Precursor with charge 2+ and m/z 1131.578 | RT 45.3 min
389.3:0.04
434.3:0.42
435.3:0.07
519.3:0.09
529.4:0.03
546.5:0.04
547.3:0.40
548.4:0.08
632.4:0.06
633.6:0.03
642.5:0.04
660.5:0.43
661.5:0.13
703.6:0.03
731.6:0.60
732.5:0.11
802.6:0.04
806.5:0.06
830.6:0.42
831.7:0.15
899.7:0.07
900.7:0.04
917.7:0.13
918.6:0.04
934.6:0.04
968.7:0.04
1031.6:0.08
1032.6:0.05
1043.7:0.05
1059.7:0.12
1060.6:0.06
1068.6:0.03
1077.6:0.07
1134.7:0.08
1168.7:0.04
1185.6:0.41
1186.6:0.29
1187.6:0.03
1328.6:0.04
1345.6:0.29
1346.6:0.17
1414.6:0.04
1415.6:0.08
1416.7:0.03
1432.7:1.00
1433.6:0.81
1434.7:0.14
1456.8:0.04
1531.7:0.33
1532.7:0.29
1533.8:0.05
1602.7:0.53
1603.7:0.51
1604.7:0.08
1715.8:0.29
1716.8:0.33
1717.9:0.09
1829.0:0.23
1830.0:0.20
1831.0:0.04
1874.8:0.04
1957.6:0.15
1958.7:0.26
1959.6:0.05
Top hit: (itraq8)-EIIAVSC(cam)GPPQC(cam)QETIR, 0.99
Modified residues: an iTRAQ 8-plex tag on the N-terminus, carbamidomethylation on C7 and carbamidomethylation on C12
Bonds covered: 12 of 16
Measured neutral mass: 2261.141 Da
Assigned peaks: 389.3: y3+ +TIR, 806.5: y6+ +C(cam)QE, 934.6: y7+ +Q, 1031.6: y8+ +P, 1185.6: y10+ +GP, 1345.6: y11+ +C(cam), 1432.7: y12+ +S, 1531.7: y13+ +V, 1602.7: y14+ +A, 1715.8: y15+ +I, 1829.0: y16+ +I, 434.3: b1+ +(itraq8)-E, 547.3: b2+ +I, 660.5: b3+ +I, 731.6: b4+ +A, 830.6: b5+ +V, 917.7: b6+ +S, 1077.6: b7+ +C(cam), 1134.7: b8+ +G, 1456.8: b11+ +PPQ, 1168.7: y10-NH3+, 1414.6: y12-H2O+, 1415.6: y12-NH3+, 529.4: b2-H2O+, 642.5: b3-H2O+, 1059.7: b7-H2O+, 519.3: a2+, 632.4: a3+, 703.6: a4+, 802.6: a5+, 435.3: b1+ 13C, 548.4: b2+ 13C, 661.5: b3+ 13C, 732.5: b4+ 13C, 831.7: b5+ 13C, 918.6: b6+ 13C, 1032.6: y8+ 13C, 1186.6: y10+ 13C, 1346.6: y11+ 13C, 1416.7: y12-NH3+ 13C, 1433.6: y12+ 13C, 1532.7: y13+ 13C, 1603.7: y14+ 13C, 1716.8: y15+ 13C, 1830.0: y16+ 13C

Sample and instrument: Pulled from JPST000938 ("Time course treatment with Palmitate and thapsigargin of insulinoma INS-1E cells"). The sample was sourced from Rattus rattus. Conditions of this sample: material: INS-1E insulinoma cells; strain: INS-1E. Enzyme: trypsin. Instrument = LTQ Orbitrap Velos; fragmentation = CID. Fragment m/z values are accurate only to about 0.5.